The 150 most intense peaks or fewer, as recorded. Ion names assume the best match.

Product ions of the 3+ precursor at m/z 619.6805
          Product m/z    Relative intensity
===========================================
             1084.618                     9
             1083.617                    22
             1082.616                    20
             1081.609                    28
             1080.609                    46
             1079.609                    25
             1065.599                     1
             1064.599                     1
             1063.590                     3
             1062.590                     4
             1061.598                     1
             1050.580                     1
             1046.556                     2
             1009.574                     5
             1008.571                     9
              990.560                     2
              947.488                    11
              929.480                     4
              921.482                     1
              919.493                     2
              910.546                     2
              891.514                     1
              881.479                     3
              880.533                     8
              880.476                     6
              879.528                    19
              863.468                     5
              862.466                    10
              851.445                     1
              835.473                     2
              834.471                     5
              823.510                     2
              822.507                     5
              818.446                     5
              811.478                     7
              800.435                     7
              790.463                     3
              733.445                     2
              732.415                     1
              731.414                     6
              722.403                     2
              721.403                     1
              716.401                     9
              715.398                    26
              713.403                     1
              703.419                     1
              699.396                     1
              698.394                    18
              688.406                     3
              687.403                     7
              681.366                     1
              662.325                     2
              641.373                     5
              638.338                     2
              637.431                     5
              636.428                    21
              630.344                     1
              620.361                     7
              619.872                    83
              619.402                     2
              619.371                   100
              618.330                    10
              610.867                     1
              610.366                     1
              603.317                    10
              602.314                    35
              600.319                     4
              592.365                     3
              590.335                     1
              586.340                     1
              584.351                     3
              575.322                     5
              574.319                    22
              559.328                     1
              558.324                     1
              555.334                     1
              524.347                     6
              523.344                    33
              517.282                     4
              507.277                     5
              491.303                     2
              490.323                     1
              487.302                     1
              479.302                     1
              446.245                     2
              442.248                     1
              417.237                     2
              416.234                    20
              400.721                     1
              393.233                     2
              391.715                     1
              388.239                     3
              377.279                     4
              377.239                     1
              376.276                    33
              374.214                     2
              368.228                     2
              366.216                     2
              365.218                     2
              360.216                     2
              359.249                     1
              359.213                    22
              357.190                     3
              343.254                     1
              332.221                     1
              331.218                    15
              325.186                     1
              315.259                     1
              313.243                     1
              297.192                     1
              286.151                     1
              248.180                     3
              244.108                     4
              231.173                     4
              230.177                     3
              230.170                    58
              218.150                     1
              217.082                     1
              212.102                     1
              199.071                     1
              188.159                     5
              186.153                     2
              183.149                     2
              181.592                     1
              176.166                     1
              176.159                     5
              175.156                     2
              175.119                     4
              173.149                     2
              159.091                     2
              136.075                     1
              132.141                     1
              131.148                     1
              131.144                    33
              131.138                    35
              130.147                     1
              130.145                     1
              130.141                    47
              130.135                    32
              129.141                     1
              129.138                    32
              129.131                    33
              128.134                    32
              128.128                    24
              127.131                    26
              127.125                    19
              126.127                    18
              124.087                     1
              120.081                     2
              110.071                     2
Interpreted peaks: 175.119 y1+ | 374.214 y3+ | 487.302 y4+ | 584.351 y5+ | 641.373 y6+ | 698.394 y7+ | 811.478 y8+ | 910.546 y9+ | 359.213 b1+ | 446.245 b2+ | 517.282 b3+ | 731.414 b5+ | 818.446 b6+ | 947.488 b7+ | 1046.556 b8+ | 286.151 y2-NH3+ | 357.190 y3-NH3+ | 681.366 y7-NH3+ | 600.319 b4-H2O+ | 713.403 b5-H2O+ | 800.435 b6-H2O+ | 929.480 b7-H2O+ | 331.218 a1+ | 703.419 a5+ | 919.493 a7+ | 230.170 tag ion | 126.127 reporter | 127.125 reporter | 127.131 reporter | 128.128 reporter | 128.134 reporter | 129.131 reporter | 129.138 reporter | 129.141 reporter | 130.135 reporter | 130.141 reporter | 130.145 reporter | 130.147 reporter | 131.138 reporter | 131.144 reporter | 131.148 reporter | 132.141 reporter iso1 | 231.173 tag ion iso1 | 332.221 a1+ iso1 | 360.216 b1+ iso1 | 699.396 y7+ iso1 | 732.415 b5+ iso1
Sequence: (tmt)-ESATLSEVLGGPIAQR (99%)
Molecular formula: C77[13C]4H138N21[15N]O27
Error: -0.5 ppm
Matched intensity: 40%
Bond coverage: 13 of 15
Precursor neutral mass: 1856.020 Da
Residues the ladder does not order: T4-L5, A14-Q15

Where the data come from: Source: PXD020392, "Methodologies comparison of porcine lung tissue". The origin of the sample is Sus scrofa domesticus. The sample: material: lung tissue; tmt mix: control and hydrogen sulfide inhalation lung samples; fraction: fraction 4. Proteins were proteolysed with trypsin. Data were collected with HCD fragmentation on Orbitrap Fusion Lumos.